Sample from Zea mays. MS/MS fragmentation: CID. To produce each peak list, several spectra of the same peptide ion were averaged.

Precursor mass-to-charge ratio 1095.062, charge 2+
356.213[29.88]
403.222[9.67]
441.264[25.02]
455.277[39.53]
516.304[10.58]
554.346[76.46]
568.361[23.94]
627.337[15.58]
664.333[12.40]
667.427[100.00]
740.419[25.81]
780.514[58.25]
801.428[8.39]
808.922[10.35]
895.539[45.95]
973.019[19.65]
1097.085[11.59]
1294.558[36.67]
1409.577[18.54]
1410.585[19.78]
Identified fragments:
- y6, 664.333
- y12, 1294.558
- y13, 1409.577
- b3, 356.213
- b4, 455.277
- b5, 554.346
- b6, 667.427
- b7, 780.514
- b8, 895.539
- internal VLLD, 441.264
- y13+i, 1410.585
Leading candidate: ELIVVLLDPDAMTDSGPTFR (90%)
Modified residues: none
Bonds covered: 7 of 19
Stretches of unproven order: E1-I3, P9-D14, S15-R20